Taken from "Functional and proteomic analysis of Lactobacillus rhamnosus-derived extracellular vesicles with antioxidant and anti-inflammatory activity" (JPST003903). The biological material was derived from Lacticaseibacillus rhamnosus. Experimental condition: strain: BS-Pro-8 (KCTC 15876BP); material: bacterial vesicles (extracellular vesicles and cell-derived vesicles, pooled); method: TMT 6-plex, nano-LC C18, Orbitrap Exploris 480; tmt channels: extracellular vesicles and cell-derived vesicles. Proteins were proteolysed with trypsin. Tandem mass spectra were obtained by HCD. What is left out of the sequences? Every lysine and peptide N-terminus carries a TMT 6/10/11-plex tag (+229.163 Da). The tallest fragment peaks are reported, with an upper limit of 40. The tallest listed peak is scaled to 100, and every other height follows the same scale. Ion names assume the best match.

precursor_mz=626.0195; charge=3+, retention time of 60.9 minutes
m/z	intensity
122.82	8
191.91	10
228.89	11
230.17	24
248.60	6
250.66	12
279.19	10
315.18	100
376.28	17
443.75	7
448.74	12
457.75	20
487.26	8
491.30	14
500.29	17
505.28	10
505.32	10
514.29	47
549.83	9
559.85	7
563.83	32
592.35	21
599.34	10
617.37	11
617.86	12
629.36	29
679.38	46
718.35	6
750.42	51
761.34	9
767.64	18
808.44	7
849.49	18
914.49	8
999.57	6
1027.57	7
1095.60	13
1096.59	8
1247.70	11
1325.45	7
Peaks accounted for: y1 = 376.28, y2 = 505.32, y3 = 592.35, y4 = 679.38, y5 = 750.42, y6 = 849.49, y10 = 1247.70, b4 = 629.36, b4++ = 315.18, b7 = 914.49, b7++ = 457.75, b8 = 1027.57, b8++ = 514.29, b9++ = 563.83, b10++ = 599.34, b7-H2O++ = 448.74, b8-H2O++ = 505.28, intact tag = 230.17
Peptide matches: {"RAGDPSTLVASSEK": "90%"}
Molecular formula: C74[13C]8H140N20[15N]2O27; Precursor mass error: -5.4 ppm